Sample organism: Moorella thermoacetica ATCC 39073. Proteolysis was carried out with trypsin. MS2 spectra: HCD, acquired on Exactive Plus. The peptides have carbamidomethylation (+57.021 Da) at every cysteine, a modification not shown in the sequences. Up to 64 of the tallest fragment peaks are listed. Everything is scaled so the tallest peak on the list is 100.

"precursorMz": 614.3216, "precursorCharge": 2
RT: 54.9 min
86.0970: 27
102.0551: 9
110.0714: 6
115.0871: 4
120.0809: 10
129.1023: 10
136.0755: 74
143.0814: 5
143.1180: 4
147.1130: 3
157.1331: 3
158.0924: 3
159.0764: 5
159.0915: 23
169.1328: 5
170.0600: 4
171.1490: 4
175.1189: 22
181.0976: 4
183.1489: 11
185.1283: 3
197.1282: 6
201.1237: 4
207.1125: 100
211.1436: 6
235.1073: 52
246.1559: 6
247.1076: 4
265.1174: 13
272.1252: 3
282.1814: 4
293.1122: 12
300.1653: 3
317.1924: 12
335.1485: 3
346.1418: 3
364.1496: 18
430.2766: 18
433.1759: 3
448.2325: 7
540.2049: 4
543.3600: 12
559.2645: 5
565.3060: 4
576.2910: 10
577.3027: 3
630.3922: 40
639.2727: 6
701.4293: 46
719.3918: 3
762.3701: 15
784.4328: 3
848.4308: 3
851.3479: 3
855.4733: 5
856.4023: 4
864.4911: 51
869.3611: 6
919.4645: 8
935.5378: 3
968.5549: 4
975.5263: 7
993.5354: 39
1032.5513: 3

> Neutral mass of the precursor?
1226.629 Da, calculated as (m/z − 1.00728) × 2.

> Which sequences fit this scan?
1) AYEYASLLAAR [99%]

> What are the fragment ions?
a2 (207.11), imm Y (136.08), b2 (235.11), y8 (864.49), y7 (701.43), y6 (630.39), y9 (993.54), imm L/I (86.10), y1 (175.12), y4 (430.28), b3 (364.15), int YE-CO (265.12), int YE (293.11), y3 (317.19), y5 (543.36), imm E (102.06), y9-H2O (975.53), y2 (246.16), int AA (143.08), int AS (159.08), int AA-CO (115.09), int SL (201.12), int LA-CO (157.13), b3-H2O (346.14), int LA (185.13), y1-NH3 (158.09), y3-NH3 (300.17)
Likely interfering peptide: DAESHVTEPLWQLCR/3 at m/z 614.29, with y2 (335.15), y3 (448.23), b5 (540.20), y4 (576.29), b6 (639.27), y5 (762.37), b8 (869.36)